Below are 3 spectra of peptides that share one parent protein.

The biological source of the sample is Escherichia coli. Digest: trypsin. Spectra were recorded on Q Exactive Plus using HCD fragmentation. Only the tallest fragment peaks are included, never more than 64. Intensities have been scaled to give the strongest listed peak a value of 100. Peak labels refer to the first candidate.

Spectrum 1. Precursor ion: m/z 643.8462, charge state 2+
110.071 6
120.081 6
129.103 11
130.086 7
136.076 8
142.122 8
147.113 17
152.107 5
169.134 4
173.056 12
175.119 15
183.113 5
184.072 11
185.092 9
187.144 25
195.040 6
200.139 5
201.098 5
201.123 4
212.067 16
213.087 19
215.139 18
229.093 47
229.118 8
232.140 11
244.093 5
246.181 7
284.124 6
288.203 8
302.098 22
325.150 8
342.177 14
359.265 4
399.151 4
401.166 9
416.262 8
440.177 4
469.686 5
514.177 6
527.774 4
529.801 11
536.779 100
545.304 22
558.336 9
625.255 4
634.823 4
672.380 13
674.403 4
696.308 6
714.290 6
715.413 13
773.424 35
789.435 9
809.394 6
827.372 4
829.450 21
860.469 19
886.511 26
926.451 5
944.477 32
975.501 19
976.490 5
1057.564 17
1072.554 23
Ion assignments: 147.113 y1 +K, 246.181 y2 +V, 359.265 y3 +L, 674.403 y6 +DTV, 789.435 y7 +D, 860.469 y8 +A, 975.501 y9 +D, 1072.554 y10 +P, 536.779 y10(2+), 215.139 b2 +LT, 129.103 y1-18, 130.086 y1-17, 527.774 y10-18(2+), 187.144 a2, 284.124 PDA internal, 302.098 DAD internal, 399.151 PDAD internal, 514.177 PDADD internal
Call: LTPDADDTVLVK
Confidence: confident

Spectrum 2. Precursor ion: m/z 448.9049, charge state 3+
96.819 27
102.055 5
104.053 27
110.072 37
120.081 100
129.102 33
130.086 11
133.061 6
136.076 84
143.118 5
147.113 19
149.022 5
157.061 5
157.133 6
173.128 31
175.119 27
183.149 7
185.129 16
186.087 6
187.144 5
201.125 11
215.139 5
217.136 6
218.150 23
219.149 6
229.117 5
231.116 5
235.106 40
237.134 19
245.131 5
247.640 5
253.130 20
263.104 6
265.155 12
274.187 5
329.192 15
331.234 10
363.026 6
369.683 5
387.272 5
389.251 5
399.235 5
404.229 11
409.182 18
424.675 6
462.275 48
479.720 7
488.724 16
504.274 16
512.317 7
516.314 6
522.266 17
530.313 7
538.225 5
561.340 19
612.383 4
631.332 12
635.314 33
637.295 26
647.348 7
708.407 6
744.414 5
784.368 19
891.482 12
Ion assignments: 147.113 y1 +K, 218.150 y2 +A, 331.234 y3 +L, 462.275 y4 +M, 561.340 y5 +V, 708.407 y6 +F, 237.134 b2 +VH, 409.182 b4 +GD, 522.266 b5 +I, 637.295 b6 +D, 784.368 b7 +F, 129.102 y1-18, 130.086 y1-17, 201.125 y2-17, 157.133 LA-28 internal, 185.129 LA internal, 217.136 ML-28 internal, 229.117 DI internal, 231.116 VM internal, 235.106 DF-28 internal, 245.131 ML internal, 263.104 DF internal, 104.053 imm(M), 110.072 imm(H), 120.081 imm(F)
Call: VHGDIDFVMLAK
Confidence: confident

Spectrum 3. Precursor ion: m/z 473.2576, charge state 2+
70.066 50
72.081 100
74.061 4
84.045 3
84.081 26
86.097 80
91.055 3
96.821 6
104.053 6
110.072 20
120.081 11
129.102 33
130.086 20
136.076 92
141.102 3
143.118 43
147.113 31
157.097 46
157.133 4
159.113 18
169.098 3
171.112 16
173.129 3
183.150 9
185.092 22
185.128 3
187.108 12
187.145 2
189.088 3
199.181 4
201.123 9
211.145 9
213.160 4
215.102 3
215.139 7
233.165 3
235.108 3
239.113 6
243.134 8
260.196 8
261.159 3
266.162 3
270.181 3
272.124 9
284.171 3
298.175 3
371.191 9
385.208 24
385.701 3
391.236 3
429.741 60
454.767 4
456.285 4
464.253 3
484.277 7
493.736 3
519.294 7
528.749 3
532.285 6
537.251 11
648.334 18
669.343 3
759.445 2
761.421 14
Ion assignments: 147.113 y1 +K, 260.196 y2 +L, 391.236 y3 +M, 519.294 y4 +Q, 648.334 y5 +E, 761.421 y6 +L, 429.741 y7(2+) +P, 185.092 b2 +SP, 298.175 b3 +L, 129.102 y1-18, 130.086 y1-17, 157.097 a2, 270.181 a3, 464.253 precursor-18(2+), 371.191 LEQ internal, 70.066 imm(P), 84.045 imm(E-18), 84.081 imm(K-17), 86.097 imm(L/I), 104.053 imm(M)
Call: SPLEQMLK
Confidence: confident
Another precursor seems to contribute: LGVDVYAVSTDTHFTHK (4+, m/z 473.24): 171.112 b2, 284.171 y2, 385.208 b4, 484.277 b5, 532.285 y4, 669.343 y5

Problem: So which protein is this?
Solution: Enterobactin synthase component B (entB, P0ADI5).

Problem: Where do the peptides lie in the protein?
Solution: LTPDADDTVLVK (112-123), SPLEQMLK (132-139), VHGDIDFVMLAK (258-269).

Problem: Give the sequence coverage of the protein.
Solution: The covered part amounts to 32 of 285 residues (11%).